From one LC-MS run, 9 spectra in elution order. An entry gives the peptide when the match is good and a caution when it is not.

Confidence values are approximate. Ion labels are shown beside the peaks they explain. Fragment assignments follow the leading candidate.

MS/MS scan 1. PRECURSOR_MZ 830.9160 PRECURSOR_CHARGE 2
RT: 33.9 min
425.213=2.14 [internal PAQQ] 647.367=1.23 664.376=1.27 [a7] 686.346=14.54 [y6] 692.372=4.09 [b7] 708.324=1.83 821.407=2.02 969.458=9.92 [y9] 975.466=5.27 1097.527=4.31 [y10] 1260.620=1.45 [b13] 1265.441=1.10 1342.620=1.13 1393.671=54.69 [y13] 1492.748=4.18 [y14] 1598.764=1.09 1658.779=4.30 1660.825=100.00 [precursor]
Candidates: {"PAVPAQQPADPSTPER": "90%"}
Error: -2.5 ppm
From protein: Zinc finger protein 185 (ZNF185, O15231)
Precursor neutral mass: 1659.817 Da

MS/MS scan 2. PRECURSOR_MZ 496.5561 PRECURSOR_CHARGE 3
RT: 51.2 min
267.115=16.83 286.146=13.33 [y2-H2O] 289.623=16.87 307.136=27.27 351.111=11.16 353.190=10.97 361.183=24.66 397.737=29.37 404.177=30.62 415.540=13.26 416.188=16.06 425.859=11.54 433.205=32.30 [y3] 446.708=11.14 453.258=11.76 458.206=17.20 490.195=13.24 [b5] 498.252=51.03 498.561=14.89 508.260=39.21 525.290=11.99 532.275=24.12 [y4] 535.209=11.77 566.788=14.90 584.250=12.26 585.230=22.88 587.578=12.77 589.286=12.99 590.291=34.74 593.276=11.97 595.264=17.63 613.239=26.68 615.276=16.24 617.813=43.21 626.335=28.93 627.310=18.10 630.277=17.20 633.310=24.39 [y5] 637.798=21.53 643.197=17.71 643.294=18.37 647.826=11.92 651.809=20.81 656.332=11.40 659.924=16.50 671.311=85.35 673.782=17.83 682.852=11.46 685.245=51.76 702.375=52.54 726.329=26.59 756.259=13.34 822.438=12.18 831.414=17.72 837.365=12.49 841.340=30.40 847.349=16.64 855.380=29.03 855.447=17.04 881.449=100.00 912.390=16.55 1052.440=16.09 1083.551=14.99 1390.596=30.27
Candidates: {"VAGM(ox)DVELTVEER and an aluminium ion in place of three protons (+23.958 Da), position not fixed by the fragments": "40%"}
Precursor neutral mass: 1486.646 Da

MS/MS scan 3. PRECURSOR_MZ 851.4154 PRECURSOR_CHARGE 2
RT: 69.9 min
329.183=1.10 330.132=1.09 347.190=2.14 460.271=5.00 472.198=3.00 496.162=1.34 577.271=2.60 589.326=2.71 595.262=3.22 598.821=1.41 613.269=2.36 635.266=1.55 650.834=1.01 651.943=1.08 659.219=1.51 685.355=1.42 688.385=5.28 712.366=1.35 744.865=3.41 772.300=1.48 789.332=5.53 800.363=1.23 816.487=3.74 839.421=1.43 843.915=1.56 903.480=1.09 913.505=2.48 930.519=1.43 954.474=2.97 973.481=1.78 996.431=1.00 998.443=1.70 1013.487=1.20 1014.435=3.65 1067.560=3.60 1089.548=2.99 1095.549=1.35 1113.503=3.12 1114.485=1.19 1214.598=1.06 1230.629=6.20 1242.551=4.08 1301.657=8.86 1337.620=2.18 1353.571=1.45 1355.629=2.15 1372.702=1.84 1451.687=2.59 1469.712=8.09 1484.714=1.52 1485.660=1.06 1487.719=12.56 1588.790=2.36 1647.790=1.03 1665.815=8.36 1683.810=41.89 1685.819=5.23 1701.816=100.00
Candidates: no peptide assigned
Precursor neutral mass: 1700.816 Da

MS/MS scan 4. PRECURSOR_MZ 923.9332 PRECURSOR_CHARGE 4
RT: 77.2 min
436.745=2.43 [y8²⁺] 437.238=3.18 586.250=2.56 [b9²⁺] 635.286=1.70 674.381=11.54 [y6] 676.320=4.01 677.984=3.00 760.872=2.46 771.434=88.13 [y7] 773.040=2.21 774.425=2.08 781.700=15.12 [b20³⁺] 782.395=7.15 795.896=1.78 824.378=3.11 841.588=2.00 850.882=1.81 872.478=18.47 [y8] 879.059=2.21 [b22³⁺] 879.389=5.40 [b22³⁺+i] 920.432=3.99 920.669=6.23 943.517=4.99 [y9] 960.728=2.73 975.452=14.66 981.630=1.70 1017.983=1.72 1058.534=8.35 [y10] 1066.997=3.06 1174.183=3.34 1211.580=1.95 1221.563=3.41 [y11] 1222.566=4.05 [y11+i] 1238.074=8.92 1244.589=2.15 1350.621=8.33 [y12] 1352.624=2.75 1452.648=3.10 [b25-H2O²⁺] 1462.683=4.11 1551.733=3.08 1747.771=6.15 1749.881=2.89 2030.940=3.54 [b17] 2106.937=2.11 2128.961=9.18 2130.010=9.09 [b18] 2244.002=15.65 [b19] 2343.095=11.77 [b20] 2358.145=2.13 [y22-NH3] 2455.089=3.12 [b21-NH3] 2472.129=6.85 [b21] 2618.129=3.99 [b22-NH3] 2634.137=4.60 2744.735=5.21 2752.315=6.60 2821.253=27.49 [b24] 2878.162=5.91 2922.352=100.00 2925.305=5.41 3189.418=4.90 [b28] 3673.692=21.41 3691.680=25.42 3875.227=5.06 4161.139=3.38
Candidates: {"KNHEEEM(ox)KEFSNQVVGQVNVEM(diox)DATPGIDLTR": "35%"}
Precursor neutral mass: 3691.704 Da

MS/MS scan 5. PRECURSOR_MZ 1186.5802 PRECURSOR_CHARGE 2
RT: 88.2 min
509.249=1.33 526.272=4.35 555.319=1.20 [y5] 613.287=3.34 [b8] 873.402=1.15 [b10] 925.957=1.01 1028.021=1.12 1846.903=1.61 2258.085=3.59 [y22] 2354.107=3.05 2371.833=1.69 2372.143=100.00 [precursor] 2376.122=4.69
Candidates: {"GGPGSAVSPYPTFNPSSDVAALH(ox)K": "35%"}
Precursor neutral mass: 2371.146 Da

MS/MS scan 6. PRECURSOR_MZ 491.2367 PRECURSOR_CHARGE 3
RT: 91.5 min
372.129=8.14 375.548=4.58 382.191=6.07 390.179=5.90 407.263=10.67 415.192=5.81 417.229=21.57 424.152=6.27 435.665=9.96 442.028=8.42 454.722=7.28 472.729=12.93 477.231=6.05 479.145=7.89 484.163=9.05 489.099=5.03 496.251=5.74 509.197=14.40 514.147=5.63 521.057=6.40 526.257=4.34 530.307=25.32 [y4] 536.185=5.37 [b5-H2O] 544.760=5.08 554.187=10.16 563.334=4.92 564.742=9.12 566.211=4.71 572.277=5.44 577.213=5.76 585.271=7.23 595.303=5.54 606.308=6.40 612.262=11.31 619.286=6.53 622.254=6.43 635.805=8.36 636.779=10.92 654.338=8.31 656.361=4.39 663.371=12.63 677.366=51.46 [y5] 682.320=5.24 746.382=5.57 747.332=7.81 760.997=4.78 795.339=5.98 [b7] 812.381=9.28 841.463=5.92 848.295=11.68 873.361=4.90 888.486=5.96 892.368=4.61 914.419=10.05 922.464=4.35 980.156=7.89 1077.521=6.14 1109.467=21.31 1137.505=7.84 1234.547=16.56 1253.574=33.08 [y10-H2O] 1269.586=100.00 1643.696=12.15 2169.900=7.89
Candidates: {"SLEEAIQFINQR with an aluminium ion in place of three protons (+23.958 Da); the site is not settled": "40%"}
Precursor neutral mass: 1470.688 Da

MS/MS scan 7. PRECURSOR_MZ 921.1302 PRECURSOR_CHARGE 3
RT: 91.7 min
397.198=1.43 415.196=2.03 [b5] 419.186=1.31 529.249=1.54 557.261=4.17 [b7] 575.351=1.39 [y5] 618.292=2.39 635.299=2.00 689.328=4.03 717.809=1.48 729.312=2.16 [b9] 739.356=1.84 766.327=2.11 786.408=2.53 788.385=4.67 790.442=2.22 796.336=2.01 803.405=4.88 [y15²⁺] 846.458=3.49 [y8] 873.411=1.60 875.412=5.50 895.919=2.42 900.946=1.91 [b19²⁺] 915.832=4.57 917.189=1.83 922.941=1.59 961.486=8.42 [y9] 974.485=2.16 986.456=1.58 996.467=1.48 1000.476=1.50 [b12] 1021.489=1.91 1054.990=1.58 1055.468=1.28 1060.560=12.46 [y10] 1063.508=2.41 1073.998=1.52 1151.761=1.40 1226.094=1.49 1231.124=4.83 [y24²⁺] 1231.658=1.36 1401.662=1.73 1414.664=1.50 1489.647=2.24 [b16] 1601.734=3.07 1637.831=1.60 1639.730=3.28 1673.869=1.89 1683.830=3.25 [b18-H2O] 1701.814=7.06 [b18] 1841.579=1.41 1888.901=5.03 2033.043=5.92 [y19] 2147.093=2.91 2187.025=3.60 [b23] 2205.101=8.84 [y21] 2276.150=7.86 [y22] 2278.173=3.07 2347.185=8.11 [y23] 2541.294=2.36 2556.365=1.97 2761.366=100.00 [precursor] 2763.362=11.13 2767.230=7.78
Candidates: {"GSGVNAAGDGTIREGM(ox)LVVN(deam)GVDLLSSR": "90%"}
Error: -0.9 ppm
From protein: Protein-glutamine gamma-glutamyltransferase K (TGM1, P22735)
Precursor neutral mass: 2760.369 Da

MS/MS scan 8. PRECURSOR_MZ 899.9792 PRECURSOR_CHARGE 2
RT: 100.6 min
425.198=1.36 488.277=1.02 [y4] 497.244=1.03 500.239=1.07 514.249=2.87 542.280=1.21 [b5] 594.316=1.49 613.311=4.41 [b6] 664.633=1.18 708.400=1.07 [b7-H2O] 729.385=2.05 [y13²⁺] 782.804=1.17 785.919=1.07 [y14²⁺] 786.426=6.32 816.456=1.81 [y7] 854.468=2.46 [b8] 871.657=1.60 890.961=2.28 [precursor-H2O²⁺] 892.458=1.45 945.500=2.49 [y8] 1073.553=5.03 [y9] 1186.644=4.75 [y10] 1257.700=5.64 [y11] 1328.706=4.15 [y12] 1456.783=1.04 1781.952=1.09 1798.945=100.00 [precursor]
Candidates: {"VELEAALQQ(deam)AKEELAR": "98%"}
Error: -1.9 ppm
From protein: Keratin, type II cytoskeletal 4 (KRT4, P19013)
Precursor neutral mass: 1797.944 Da

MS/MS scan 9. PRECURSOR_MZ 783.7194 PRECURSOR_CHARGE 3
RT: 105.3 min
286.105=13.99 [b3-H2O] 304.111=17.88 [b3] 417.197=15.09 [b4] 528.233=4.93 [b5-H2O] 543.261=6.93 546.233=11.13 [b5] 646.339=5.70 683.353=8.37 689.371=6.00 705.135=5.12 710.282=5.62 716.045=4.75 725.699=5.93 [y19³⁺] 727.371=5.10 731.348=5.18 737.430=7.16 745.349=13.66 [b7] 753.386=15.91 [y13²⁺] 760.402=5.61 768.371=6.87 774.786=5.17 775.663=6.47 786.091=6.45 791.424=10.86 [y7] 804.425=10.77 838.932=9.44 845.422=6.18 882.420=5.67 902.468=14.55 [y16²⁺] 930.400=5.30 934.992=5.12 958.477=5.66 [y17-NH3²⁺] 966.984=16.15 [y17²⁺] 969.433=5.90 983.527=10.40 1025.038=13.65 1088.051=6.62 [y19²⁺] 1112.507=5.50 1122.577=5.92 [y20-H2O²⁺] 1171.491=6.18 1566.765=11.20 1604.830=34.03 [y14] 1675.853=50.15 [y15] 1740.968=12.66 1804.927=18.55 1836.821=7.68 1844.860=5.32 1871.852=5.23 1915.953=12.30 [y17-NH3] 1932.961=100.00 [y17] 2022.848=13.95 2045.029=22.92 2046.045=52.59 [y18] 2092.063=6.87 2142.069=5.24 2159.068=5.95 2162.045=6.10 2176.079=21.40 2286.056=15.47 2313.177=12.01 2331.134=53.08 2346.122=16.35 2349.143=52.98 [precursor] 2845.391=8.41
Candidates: {"SSEIEQAVQSLDRN(deam)GVDLLM(ox)K": "75%", "SSEIEQAVQ(deam)SLDRNGVDLLM(ox)K": "5%"}
From protein: Actin-related protein 2/3 complex subunit 5-like protein (ARPC5L, Q9BPX5)
Precursor neutral mass: 2348.136 Da

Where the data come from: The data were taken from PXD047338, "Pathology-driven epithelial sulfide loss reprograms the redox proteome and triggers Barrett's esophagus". Sample species: Homo sapiens. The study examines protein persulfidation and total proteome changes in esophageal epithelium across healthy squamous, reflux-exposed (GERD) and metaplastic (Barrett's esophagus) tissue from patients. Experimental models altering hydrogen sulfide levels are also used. Recorded for this sample: material: esophageal biopsy. Digest: trypsin. Measurements were performed with timsTOF Pro 2 as the instrument.